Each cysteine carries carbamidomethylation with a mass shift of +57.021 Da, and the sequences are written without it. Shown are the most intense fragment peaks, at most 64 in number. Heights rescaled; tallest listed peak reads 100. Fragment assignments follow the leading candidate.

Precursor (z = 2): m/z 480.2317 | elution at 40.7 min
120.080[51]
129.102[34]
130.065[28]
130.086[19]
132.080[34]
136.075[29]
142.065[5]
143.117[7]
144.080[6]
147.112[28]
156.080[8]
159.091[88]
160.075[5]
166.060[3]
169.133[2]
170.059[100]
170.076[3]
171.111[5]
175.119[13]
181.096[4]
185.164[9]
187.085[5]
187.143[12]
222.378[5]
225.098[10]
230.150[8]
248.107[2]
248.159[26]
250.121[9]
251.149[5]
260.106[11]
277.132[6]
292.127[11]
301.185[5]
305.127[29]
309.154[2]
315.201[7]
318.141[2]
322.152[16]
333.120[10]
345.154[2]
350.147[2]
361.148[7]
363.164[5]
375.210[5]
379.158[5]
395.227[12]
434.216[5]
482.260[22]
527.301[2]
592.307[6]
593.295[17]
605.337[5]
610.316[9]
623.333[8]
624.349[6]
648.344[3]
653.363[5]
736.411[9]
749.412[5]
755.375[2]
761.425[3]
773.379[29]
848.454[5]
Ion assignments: 147.112 (y1) | 248.159 (y2) | 395.227 (y3) | 482.260 (y4) | 610.316 (y5) | 773.379 (y6) | 350.147 (b2) | 129.102 (y1-H2O) | 130.086 (y1-NH3) | 230.150 (y2-H2O) | 592.307 (y5-H2O) | 593.295 (y5-NH3) | 755.375 (y6-H2O) | 322.152 (a2) | 292.127 (int. YQ) | 345.154 (int. QSF-H2O) | 361.148 (int. YQS-H2O) | 363.164 (int. QSF) | 379.158 (int. YQS) | 120.080 (imm F) | 136.075 (imm Y) | 159.091 (imm W)
Candidate: WYQSFTK
Certainty: 99%
Modifications: none | Bonds covered: 6 of 6 | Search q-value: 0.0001 | From protein: Large ribosomal subunit protein mL65 (Mrps30, Q9D0G0) | Order taken from the database: none

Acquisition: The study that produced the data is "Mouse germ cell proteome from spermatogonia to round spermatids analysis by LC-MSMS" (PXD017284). The sample comes from Mus musculus. Lysis in urea/thiourea/SDS buffer, DTT reduction, IAM alkylation, trypsin digestion; high-pH reversed-phase fractionation into five fractions; Ultimate 3000 nanoLC with Q Exactive HF data-dependent MS/MS. Sample conditions: material: male germ cells; fraction: fraction 5. Proteolysis: trypsin. Acquisition details: instrument Q Exactive HF, fragmentation HCD.